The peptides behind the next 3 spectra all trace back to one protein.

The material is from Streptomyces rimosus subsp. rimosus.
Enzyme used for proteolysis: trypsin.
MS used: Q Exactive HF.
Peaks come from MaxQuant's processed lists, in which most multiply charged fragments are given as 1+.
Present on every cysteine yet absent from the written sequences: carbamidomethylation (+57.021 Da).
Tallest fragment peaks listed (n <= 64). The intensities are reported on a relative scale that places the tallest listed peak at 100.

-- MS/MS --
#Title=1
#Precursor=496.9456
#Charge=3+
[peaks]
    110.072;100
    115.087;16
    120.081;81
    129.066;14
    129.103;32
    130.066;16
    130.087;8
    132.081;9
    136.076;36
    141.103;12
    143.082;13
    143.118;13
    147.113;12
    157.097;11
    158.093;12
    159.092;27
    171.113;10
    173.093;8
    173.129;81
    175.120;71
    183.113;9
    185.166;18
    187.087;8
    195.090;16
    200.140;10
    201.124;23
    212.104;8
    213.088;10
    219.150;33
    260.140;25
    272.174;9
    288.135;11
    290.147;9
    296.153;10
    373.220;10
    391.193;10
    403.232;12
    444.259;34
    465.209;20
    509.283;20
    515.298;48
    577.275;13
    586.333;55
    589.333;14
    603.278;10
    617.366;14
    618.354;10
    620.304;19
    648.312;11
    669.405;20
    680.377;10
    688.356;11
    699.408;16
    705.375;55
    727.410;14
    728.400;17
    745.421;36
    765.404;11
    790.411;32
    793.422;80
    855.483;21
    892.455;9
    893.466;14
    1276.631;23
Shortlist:
1) KDYVNLGIAAATPR - firm
Labelled peaks: 175.12: y1, 586.33: y6, 515.30: y5, 136.08: imm Y, 444.26: y4, 790.41: b7, 620.30: b5, 699.41: y7, 158.09: y1-NH3, 603.28: b5-NH3, 373.22: y3, 272.17: y2

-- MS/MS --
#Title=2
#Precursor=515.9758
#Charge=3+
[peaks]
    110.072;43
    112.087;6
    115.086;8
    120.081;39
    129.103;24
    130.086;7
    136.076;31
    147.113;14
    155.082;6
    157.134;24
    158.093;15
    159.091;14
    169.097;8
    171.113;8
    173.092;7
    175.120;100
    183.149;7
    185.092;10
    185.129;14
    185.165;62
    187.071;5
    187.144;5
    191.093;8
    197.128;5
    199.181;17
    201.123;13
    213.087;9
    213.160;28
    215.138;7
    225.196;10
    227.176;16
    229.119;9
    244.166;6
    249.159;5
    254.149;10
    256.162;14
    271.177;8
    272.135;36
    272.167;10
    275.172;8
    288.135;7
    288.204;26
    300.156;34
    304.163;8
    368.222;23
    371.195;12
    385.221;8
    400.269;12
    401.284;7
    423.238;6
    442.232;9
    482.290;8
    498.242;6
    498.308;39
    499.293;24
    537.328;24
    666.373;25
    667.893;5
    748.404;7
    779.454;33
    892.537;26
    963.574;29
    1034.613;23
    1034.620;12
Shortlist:
1) VLADIAAILEHPKR - firm
Labelled peaks: 175.12: y1, 185.17: a2, 110.07: imm H, 300.16: int. LAD, 779.45: y6, 963.57: y8, 213.16: b2, 892.54: y7, 666.37: y5, 537.33: y4, 1034.61: y9, 158.09: y1-NH3, 371.20: int. ADIA, 400.27: y3, 482.29: y8^2, 112.09: imm R-NH3

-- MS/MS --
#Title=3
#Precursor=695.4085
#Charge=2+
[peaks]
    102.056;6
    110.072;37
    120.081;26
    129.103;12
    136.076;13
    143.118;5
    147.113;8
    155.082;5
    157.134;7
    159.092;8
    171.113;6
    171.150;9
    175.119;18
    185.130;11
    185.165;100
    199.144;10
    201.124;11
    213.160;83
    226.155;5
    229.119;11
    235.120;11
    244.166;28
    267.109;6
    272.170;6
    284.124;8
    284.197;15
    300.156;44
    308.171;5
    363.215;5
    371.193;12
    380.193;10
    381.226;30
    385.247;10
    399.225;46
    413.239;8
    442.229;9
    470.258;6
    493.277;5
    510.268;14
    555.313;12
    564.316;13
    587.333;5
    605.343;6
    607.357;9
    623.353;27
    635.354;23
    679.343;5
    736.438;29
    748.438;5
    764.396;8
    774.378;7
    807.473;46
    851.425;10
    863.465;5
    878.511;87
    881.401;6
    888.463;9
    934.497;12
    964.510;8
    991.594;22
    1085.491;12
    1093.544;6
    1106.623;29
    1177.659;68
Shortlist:
1) VLADIAAILEHPK - firm
Labelled peaks: 185.17: a2, 878.51: y8, 213.16: b2, 1177.66: y11, 807.47: y7, 399.23: b4, 300.16: int. LAD, 110.07: imm H, 381.23: y3, 736.44: y6, 1106.62: y10, 244.17: y2, 623.35: y5, 991.59: y9, 284.20: b3, 510.27: y4, 129.10: y1-H2O, 371.19: int. ADIA, 185.13: int. LA, 201.12: int. DI-CO, 229.12: int. DI, 235.12: int. HP, 380.19: int. LEH, 147.11: y1, 413.24: int. LADI, 157.13: int. LA-CO, 102.06: imm E, 605.34: y5-H2O, 267.11: int. EH, 363.22: y3-H2O, 226.16: y2-H2O, 493.28: int. ILEH

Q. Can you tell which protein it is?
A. Dihydrolipoamide acetyltransferase component of pyruvate dehydrogenase complex (pdhC, A0ABY3Z3B4).

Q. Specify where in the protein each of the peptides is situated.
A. KDYVNLGIAAATPR (336-349), VLADIAAILEHPK (459-471), VLADIAAILEHPKR (459-472).

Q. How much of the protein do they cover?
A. 28 of 477 residues (6%).